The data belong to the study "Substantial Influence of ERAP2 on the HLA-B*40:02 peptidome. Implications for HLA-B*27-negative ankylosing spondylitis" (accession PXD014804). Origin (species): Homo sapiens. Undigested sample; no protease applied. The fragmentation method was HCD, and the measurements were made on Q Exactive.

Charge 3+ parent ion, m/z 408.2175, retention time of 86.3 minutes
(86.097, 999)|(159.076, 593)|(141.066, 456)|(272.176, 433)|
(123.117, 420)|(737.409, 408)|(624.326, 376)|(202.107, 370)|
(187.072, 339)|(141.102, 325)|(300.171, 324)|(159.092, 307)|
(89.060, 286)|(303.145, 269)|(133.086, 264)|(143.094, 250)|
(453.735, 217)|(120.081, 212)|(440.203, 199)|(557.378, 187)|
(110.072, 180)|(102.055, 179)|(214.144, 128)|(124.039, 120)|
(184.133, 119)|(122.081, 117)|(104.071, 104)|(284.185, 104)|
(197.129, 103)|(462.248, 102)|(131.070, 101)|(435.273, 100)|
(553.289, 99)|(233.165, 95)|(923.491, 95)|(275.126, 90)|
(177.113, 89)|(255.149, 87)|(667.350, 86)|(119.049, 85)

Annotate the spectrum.
303.145: y2; 440.203: y3; 553.289: y4; 624.326: y5; 737.409: y6; 923.491: y7; 462.248: y7^2; 187.072: b2; 159.076: a2; 272.176: IW-CO internal; 275.126: HH internal; 300.171: IW internal; 435.273: LAIH internal; 86.097: immonium L/I; 102.055: immonium E; 110.072: immonium H; 120.081: immonium F; 159.092: immonium W

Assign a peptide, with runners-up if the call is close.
{"GEIWLAIHHF": "secure, 99%"}

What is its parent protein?
UDP-N-acetylglucosamine--peptide N-acetylglucosaminyltransferase 110 kDa subunit (OGT, O15294), residues 205 to 214.

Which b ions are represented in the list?
b2.